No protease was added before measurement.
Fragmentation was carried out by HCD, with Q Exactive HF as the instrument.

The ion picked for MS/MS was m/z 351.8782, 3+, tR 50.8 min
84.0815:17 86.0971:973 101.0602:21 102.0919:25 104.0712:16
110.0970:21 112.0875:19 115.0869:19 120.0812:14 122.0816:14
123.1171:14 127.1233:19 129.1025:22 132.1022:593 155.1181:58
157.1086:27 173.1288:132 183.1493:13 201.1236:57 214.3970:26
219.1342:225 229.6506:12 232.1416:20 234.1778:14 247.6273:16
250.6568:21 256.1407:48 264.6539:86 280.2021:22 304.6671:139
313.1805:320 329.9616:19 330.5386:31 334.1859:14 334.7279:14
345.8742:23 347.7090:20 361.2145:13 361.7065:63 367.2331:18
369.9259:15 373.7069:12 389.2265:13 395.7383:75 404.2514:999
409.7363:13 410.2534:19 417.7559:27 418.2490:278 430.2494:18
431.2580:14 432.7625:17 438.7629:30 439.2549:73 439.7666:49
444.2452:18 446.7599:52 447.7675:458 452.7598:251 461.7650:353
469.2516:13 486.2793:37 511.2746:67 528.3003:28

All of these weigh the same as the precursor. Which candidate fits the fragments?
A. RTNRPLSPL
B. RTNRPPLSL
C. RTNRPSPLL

Best fit: B
The b and y ions that match come to 5 for A, 8 for B and 5 for C.

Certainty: firm, 99%
What each peak is: 86.10 imm L/I, 132.10 y1, 461.77 b8^2+, 313.18 b5^2+, 418.25 b7^2+, 452.76 b8-18^2+, 219.13 y2, 304.67 b5-17^2+, 264.65 b4^2+, 511.27 b4-17, 361.71 b6^2+, 201.12 y2-18, 256.14 b4-17^2+, 528.30 b4, 345.87 p-18^3+, 112.09 imm R-17, 469.25 internal-TNRP, 409.74 b7-17^2+